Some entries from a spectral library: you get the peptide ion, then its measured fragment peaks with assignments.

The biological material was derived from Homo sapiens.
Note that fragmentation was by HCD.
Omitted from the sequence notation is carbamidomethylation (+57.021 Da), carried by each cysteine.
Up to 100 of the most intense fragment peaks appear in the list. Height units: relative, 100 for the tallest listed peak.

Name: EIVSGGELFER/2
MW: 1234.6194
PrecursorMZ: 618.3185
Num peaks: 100
86.097 68 Imm-L/I
87.056 5
88.040 2
95.061 5
98.097 5
101.071 14
102.055 16 a1
104.053 7
110.072 18
115.087 3
120.081 33 Imm-F
129.066 8
129.102 26
130.065 6
130.086 10
133.043 8
136.076 18
141.102 6
144.081 2
145.061 3 internal SG
147.076 6
147.113 13
155.118 14
157.097 13
157.133 13
158.092 2 y1-NH3
159.092 6
159.113 8 internal VS-CO
161.092 3
169.097 5 internal VS-H2O
171.076 3
171.113 2
173.129 6
175.119 24 y1
183.113 5
183.149 2
185.129 3
185.165 10 internal IV-CO
187.071 2 internal GE
187.108 10 internal VS
187.144 5
189.087 5
191.102 2
197.128 23
197.165 3
201.123 11
203.121 5
205.101 9
213.160 7 internal IV
215.139 100 a2
217.081 3
219.150 5
225.123 14 b2-H2O
225.158 11
226.119 8
228.134 5
231.114 3
233.096 2
243.134 58 b2
251.150 2
270.146 12
288.156 3
296.197 2
297.093 2
300.156 3 internal GEL
304.161 7 y2
316.664 2
324.192 6 b3-H2O
342.201 3 b3
344.186 2
406.185 7
411.222 3 b4-H2O
444.207 2
451.230 10 y3
496.233 8
503.295 2
521.213 6
544.761 2
564.313 18 y4
590.275 2
609.323 5
632.314 6
650.351 2
683.345 3
684.274 13
687.361 12
694.351 2
750.377 15 y6
751.369 2
783.344 9
807.400 43 y7
832.433 5
850.415 3
876.412 5
894.431 97 y8
905.426 2
993.300 3
993.500 47 y9
1050.548 3
1052.500 2
Chance of being right: 99%